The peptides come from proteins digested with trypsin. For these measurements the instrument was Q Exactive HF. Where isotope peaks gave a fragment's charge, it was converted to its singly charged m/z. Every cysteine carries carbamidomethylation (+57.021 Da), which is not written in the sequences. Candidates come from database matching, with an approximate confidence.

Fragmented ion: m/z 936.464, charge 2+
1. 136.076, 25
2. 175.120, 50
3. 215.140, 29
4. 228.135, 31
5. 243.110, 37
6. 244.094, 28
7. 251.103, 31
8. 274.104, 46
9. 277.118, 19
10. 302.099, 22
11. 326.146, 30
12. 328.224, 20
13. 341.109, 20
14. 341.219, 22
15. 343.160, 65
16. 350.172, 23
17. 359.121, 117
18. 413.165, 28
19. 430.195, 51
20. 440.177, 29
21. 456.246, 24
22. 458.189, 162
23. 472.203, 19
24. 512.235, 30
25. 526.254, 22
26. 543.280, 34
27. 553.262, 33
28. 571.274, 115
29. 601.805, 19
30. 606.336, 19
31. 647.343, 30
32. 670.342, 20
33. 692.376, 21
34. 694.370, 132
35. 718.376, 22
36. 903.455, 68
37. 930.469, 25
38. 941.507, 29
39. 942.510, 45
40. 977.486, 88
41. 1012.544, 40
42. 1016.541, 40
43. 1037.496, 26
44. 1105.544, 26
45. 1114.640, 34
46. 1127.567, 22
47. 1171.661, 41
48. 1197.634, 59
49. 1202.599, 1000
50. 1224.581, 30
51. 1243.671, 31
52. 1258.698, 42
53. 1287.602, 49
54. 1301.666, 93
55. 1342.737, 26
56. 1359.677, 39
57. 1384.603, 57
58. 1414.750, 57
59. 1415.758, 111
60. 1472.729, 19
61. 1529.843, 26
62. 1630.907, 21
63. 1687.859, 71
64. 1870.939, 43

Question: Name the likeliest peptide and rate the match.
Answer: DDAGVLVPGAPADYAVWR
P(correct): 0.99
Other contenders: -

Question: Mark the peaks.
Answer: 175.120 is y1 | 694.370 is y5 | 977.486 is y8 | 1105.544 is y10 | 1202.599 is y11 | 601.805 is y11^2 | 1301.666 is y12 | 1414.750 is y13 | 302.099 is b3 | 359.121 is b4 | 458.189 is b5 | 571.274 is b6 | 670.342 is b7 | 341.109 is b4-H2O | 440.177 is b5-H2O | 553.262 is b6-H2O | 274.104 is a3 | 430.195 is a5 | 543.280 is a6 | 228.135 is internal AGV | 244.094 is internal DAG | 341.219 is internal AGVL | 343.160 is internal DAGV | 136.076 is Y immonium

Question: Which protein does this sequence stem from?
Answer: N-substituted formamide deformylase (nfdA, A0ABY3YWW7), residues 474 to 491.

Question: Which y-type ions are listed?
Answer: y1, y5, y8, y10, y11, y12 and y13.

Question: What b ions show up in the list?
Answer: b3, b4, b5, b6 and b7.